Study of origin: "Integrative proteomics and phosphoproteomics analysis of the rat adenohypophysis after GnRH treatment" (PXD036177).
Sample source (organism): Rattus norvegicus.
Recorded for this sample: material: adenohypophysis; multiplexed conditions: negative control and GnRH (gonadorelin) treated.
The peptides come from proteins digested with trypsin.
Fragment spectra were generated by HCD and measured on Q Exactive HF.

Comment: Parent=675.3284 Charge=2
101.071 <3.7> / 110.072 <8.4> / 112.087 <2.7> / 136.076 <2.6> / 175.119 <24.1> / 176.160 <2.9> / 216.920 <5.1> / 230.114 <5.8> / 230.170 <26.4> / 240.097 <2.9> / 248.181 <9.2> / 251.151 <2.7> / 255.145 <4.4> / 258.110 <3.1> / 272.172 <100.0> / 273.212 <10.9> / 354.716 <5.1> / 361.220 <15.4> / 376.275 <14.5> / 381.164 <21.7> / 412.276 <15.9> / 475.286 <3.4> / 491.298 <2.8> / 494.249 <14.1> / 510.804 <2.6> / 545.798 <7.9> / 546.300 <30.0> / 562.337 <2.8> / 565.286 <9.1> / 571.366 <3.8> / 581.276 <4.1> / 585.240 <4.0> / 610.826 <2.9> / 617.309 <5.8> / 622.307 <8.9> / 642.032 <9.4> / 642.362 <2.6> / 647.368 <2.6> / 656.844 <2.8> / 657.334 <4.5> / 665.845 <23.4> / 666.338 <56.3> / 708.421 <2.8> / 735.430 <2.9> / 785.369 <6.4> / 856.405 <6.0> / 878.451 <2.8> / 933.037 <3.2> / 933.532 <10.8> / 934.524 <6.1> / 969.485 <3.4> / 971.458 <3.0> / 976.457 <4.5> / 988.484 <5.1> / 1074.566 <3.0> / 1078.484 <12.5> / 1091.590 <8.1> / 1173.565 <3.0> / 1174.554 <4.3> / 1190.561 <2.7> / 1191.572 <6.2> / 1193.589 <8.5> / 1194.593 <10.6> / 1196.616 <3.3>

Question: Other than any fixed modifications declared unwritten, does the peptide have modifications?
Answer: Yes, it has a TMT 6/10/11-plex tag on the N-terminus and trioxidation on C1.

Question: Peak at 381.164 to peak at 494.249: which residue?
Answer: A gap of 113.085 fits leucine or isoleucine (L/I), residue mass 113.084.

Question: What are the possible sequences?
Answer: [+229.1629]-C[+47.9847]IAGFHGDPR (confidence 90%)

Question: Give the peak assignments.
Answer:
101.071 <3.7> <none> / 110.072 <8.4> <imm H> / 112.087 <2.7> <imm R-NH3> / 136.076 <2.6> <none> / 175.119 <24.1> <y1> / 176.160 <2.9> <none> / 216.920 <5.1> <none> / 230.114 <5.8> <none> / 230.170 <26.4> <whole tag> / 240.097 <2.9> <none> / 248.181 <9.2> <none> / 251.151 <2.7> <none> / 255.145 <4.4> <y2-NH3> / 258.110 <3.1> <none> / 272.172 <100.0> <y2> / 273.212 <10.9> <none> / 354.716 <5.1> <none> / 361.220 <15.4> <none> / 376.275 <14.5> <none> / 381.164 <21.7> <b1> / 412.276 <15.9> <none> / 475.286 <3.4> <none> / 491.298 <2.8> <none> / 494.249 <14.1> <b2> / 510.804 <2.6> <none> / 545.798 <7.9> <none> / 546.300 <30.0> <none> / 562.337 <2.8> <none> / 565.286 <9.1> <b3> / 571.366 <3.8> <none> / 581.276 <4.1> <y5> / 585.240 <4.0> <none> / 610.826 <2.9> <none> / 617.309 <5.8> <none> / 622.307 <8.9> <b4> / 642.032 <9.4> <none> / 642.362 <2.6> <none> / 647.368 <2.6> <none> / 656.844 <2.8> <none> / 657.334 <4.5> <none> / 665.845 <23.4> <none> / 666.338 <56.3> <none> / 708.421 <2.8> <none> / 735.430 <2.9> <none> / 785.369 <6.4> <y7> / 856.405 <6.0> <y8> / 878.451 <2.8> <none> / 933.037 <3.2> <none> / 933.532 <10.8> <none> / 934.524 <6.1> <none> / 969.485 <3.4> <y9> / 971.458 <3.0> <none> / 976.457 <4.5> <none> / 988.484 <5.1> <none> / 1074.566 <3.0> <none> / 1078.484 <12.5> <b8> / 1091.590 <8.1> <none> / 1173.565 <3.0> <none> / 1174.554 <4.3> <none> / 1190.561 <2.7> <none> / 1191.572 <6.2> <none> / 1193.589 <8.5> <none> / 1194.593 <10.6> <none> / 1196.616 <3.3> <none>

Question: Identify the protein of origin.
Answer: Laminin subunit beta-2 (Lamb2, P15800), residues 911 to 920.